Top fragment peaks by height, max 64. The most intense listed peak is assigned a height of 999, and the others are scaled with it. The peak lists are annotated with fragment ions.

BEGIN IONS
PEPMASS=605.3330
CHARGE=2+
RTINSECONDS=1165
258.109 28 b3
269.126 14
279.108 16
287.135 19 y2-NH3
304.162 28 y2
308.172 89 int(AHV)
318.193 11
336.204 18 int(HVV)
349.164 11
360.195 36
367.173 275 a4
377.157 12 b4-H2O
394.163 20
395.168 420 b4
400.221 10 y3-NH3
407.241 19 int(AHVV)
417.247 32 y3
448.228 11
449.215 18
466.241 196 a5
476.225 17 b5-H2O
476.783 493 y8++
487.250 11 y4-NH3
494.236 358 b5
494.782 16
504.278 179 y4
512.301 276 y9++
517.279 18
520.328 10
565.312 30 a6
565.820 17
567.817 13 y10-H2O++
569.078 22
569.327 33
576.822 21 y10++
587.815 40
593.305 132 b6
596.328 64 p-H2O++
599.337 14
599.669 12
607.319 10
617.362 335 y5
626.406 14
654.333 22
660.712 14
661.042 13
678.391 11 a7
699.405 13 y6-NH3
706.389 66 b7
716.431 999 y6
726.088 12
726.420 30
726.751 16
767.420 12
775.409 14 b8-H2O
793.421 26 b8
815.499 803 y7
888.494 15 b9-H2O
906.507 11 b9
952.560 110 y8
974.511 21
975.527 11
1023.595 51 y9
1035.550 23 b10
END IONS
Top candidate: GEAHVVLSLER (prob. 99%)
Chemical formula: C52H88N16O17 | Precursor error: +0.1 ppm | Explained intensity: 91% | Bonds covered: 10 of 10 | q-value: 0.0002 | Neutral mass: 1208.651 Da

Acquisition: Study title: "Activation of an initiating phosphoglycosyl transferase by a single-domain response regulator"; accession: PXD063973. The sample material stems from Myxococcus xanthus DK 1622. The sample: strain: DK1622 background; material: cells. Digested with trypsin. Recorded with HCD fragmentation (instrument: Orbitrap Exploris 480).